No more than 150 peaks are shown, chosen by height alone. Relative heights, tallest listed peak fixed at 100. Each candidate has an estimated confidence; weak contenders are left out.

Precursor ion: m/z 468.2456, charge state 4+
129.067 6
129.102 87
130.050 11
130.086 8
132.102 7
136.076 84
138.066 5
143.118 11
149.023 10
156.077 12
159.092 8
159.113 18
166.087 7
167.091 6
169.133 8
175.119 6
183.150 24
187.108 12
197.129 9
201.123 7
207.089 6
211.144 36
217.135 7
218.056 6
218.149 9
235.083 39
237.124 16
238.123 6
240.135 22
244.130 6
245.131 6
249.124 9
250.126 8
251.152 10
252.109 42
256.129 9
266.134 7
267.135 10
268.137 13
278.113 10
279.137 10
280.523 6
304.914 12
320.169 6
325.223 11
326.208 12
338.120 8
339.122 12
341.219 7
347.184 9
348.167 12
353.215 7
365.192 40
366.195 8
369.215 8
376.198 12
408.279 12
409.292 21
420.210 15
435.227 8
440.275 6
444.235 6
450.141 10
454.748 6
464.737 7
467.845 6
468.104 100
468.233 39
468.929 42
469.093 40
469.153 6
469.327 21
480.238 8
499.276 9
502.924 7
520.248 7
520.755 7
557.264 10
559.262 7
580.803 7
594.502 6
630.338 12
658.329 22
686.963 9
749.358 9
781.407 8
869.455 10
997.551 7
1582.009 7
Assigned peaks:
m/z 218.149: y2 +KA
m/z 420.210: y4 +SD
m/z 557.264: y5 +H
m/z 279.137: y5(2+)
m/z 869.455: y8 +VNV
m/z 435.227: y8(2+)
m/z 997.551: y9 +K
m/z 499.276: y9(2+)
m/z 580.803: y10(2+) +Y
m/z 252.109: b2 +NH
m/z 365.192: b3 +L
m/z 201.123: y2-NH3
m/z 235.083: b2-NH3
m/z 347.184: b3-H2O
m/z 348.167: b3-NH3
m/z 444.235: b4-H2O
m/z 136.076: Imm-Y
m/z 366.195: b3 13C
Rank 1: NHLPFTYKVNVHSDKA, probability 99%
PTMs: none | Mass error: -0.0 ppm | Bonds covered: 8 of 15 | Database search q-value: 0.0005 | Protein: Uncharacterized protein (HERILL_LOCUS7955, A0A7R8UQI8) | Order not shown by the fragments: N1-H2, P4-T6, V9-V11, S13-D14, K15-A16

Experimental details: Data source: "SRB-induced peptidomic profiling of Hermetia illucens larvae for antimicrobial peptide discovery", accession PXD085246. Organism: Hermetia illucens. The study looks for antimicrobial peptides that black soldier fly larvae make when challenged with the sulfate-reducing bacterium Desulfovibrio vulgaris. Fifth-instar larvae injected with D. vulgaris were compared with untreated control larvae by peptidomics, and upregulated peptides were screened as antimicrobial candidates. No digest: the peptides were measured without adding a protease. Peptides were fragmented with HCD and the spectra were recorded on Q Exactive HF-X.